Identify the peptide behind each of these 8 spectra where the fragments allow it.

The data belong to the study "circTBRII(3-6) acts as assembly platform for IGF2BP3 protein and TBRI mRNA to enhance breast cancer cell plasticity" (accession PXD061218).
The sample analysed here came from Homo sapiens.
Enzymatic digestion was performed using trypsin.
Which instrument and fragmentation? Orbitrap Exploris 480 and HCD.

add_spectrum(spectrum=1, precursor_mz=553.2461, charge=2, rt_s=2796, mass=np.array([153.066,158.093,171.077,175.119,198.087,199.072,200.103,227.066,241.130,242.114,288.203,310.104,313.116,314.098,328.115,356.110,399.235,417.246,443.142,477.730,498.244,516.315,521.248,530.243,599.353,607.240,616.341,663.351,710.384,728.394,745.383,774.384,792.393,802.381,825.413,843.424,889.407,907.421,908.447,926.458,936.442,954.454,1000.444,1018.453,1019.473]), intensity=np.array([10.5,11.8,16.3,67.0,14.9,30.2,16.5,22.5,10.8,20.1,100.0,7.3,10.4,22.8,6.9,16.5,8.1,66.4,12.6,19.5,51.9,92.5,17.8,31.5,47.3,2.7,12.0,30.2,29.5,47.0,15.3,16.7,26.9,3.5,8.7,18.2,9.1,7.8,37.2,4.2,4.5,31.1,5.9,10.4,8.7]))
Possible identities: {"N(-17.03)TDEM(+15.99)VELR": "more likely than not"}
Peak labels:
  175.119 y1
  288.203 y2
  417.246 y3
  516.315 y4
  663.351 y5
  792.393 y6
  907.421 y7
  199.072 b2
  314.098 b3
  443.142 b4
  158.093 y1-17
  399.235 y3-18
  599.353 y5-64
  728.394 y6-64
  774.384 y6-18
  843.424 y7-64
  889.407 y7-18
  171.077 a2
  521.248 precursor-64^2+

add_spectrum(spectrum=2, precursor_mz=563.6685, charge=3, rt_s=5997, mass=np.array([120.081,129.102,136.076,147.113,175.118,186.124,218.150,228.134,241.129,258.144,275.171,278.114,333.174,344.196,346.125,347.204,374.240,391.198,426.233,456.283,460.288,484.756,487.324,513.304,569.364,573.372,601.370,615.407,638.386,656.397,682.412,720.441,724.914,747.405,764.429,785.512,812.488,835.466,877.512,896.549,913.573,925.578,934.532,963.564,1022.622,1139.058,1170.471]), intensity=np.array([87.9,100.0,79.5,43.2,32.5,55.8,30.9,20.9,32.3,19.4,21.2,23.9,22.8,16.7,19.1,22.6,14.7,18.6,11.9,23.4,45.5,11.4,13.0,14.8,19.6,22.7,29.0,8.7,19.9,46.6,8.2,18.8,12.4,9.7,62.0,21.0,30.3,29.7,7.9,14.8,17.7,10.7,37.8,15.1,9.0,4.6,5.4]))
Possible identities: {"KDIVISVGIYNLVQK": "almost certain"}
Peak labels:
  147.113 y1
  275.171 y2
  374.240 y3
  487.324 y4
  601.370 y5
  764.429 y6
  877.512 y7
  934.532 y8
  456.283 b4
  569.364 b5
  656.397 b6
  812.488 b8
  925.578 b9
  129.102 y1-18
  258.144 y2-17
  747.405 y6-17
  638.386 b6-18
  391.198 internal-IYN
  136.076 immonium Y

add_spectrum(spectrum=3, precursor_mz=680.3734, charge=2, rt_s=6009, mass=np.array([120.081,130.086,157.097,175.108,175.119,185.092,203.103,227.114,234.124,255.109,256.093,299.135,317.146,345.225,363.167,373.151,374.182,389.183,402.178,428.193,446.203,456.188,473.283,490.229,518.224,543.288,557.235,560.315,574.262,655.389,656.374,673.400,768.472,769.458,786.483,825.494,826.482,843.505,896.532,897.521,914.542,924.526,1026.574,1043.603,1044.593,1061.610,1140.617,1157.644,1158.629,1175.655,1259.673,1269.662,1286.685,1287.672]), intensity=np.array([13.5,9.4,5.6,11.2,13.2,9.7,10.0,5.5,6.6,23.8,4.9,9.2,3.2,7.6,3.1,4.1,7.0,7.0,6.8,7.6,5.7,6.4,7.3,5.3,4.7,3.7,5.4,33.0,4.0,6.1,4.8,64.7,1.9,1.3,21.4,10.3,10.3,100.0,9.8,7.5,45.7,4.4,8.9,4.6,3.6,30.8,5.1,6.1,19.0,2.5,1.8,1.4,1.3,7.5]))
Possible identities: {"T(-18.01)TNFAGILSQGLR": "about even", "TT(-18.01)NFAGILSQGLR": "less likely"}
Peak labels (first sequence):
  175.119 y1
  345.225 y3
  473.283 y4
  560.315 y5
  673.400 y6
  786.483 y7
  843.505 y8
  914.542 y9
  1061.610 y10
  1175.655 y11
  185.092 b2
  299.135 b3
  446.203 b4
  574.262 b6
  543.288 y5-17
  655.389 y6-18
  656.374 y6-17
  768.472 y7-18
  769.458 y7-17
  825.494 y8-18
  826.482 y8-17
  896.532 y9-18
  897.521 y9-17
  1043.603 y10-18
  1044.593 y10-17
  1157.644 y11-18
  1158.629 y11-17
  1259.673 y12-17
  428.193 b4-18
  557.235 b6-17
  157.097 a2
  363.167 internal-TNF
  120.081 immonium F

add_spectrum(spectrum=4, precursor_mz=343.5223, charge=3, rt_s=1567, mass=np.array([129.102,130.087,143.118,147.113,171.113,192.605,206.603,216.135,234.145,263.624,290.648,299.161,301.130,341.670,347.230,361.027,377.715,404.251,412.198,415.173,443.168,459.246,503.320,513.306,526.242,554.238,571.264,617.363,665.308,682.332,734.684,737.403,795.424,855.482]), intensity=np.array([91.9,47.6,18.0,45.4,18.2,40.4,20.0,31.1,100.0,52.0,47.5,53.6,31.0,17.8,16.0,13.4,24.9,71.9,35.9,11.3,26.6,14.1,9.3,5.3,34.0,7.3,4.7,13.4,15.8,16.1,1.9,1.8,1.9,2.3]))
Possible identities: no reliable match

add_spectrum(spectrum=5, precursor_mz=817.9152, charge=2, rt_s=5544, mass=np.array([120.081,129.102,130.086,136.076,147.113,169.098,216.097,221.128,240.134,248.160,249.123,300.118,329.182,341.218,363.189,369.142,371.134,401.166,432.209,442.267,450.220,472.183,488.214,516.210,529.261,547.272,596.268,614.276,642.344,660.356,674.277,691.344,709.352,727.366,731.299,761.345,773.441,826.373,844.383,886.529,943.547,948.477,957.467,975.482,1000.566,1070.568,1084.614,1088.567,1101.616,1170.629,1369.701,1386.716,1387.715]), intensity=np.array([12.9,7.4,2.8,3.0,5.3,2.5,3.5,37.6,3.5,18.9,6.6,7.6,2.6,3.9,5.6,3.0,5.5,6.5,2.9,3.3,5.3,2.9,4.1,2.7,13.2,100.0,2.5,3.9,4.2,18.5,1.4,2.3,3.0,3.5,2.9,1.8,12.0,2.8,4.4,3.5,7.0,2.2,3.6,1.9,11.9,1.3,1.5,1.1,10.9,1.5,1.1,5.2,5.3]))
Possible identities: {"TFN(-17.03)TSTGGLLLPSDTK": "more likely than not"}
Peak labels:
  147.113 y1
  248.160 y2
  363.189 y3
  450.220 y4
  547.272 y5
  660.356 y6
  773.441 y7
  886.529 y8
  943.547 y9
  1000.566 y10
  1101.616 y11
  1386.716 y14
  249.123 b2
  975.482 b10
  1088.567 b11
  129.102 y1-18
  130.086 y1-17
  432.209 y4-18
  529.261 y5-18
  642.344 y6-18
  1170.629 y12-18
  516.210 b5-18
  674.277 b7-18
  731.299 b8-18
  844.383 b9-18
  957.467 b10-18
  221.128 a2
  216.097 internal-TGG
  300.118 internal-PSD
  329.182 internal-TGGL
  341.218 internal-GGLL
  401.166 internal-PSDT
  120.081 immonium F
  1387.715 y14 M+1

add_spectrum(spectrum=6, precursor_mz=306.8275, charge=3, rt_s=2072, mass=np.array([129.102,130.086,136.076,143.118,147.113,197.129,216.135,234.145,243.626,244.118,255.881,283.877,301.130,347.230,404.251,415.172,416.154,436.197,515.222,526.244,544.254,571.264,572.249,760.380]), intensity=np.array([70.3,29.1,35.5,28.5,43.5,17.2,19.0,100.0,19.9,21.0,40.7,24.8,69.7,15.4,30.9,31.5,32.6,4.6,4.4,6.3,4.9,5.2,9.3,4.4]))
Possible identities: {"YHN(+0.98)VGLSK": "highly likely"}
Peak labels:
  147.113 y1
  234.145 y2
  347.230 y3
  404.251 y4
  301.130 b2
  416.154 b3
  515.222 b4
  572.249 b5
  129.102 y1-18
  130.086 y1-17
  216.135 y2-18
  544.254 a5
  136.076 immonium Y

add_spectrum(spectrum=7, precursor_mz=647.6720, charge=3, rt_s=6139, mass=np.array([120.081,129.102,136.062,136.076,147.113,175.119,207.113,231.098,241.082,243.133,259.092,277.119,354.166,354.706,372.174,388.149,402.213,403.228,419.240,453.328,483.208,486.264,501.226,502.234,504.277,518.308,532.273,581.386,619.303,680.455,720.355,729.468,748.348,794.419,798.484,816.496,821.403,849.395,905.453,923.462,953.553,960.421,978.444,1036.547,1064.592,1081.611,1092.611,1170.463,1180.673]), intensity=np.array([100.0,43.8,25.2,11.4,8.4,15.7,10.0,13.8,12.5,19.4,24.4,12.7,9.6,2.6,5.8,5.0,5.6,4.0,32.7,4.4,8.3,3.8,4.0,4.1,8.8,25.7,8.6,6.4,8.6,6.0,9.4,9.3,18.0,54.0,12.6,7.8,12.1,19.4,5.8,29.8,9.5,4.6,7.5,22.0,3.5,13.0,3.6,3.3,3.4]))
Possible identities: {"KLFIGGLSFETT(+27.99)DESLR": "about even", "KLFIGGLSFET(+27.99)TDESLR": "less likely", "KLFIGGLSFETTDES(+27.99)LR": "less likely"}
Peak labels (first sequence):
  175.119 y1
  504.277 y4
  619.303 y5
  748.348 y6
  849.395 y7
  978.444 y8
  729.468 b7
  816.496 b8
  1092.611 b10
  486.264 y4-18
  960.421 y8-18
  798.484 b8-18
  120.081 immonium F

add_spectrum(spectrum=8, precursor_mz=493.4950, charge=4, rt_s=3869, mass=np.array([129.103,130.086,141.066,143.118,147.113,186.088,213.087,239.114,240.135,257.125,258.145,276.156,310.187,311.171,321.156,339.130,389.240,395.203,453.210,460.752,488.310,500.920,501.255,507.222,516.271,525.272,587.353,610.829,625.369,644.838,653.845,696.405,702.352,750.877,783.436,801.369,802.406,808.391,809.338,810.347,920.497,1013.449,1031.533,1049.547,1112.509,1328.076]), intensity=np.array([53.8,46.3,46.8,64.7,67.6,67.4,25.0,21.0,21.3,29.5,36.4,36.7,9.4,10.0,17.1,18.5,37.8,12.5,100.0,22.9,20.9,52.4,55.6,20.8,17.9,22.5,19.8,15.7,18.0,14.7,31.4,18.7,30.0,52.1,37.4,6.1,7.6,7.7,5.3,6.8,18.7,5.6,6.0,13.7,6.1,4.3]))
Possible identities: {"GGAAVDPDS(-18.01)GLEHSAHVLEK": "about even", "GGAAVDPD(-18.01)SGLEHSAHVLEK": "less likely", "GGAAVDPDSGLE(-18.01)HSAHVLEK": "less likely"}
Peak labels (first sequence):
  147.113 y1
  276.156 y2
  389.240 y3
  488.310 y4
  625.369 y5
  696.405 y6
  783.436 y7
  920.497 y8
  460.752 y8^2+
  1049.547 y9
  525.272 y9^2+
  644.838 y12^2+
  702.352 y13^2+
  750.877 y14^2+
  500.920 y14^3+
  808.391 y15^2+
  186.088 b3
  257.125 b4
  809.338 b10
  129.103 y1-18
  130.086 y1-17
  258.145 y2-18
  1031.533 y9-18
  516.271 y9-18^2+
  239.114 b4-18
  453.210 b6-18
  213.087 internal-DP
  240.135 internal-S(-18.01)GL
  339.130 internal-PDS(-18.01)G
  395.203 internal-SAHV
  501.255 y14^3+ M+1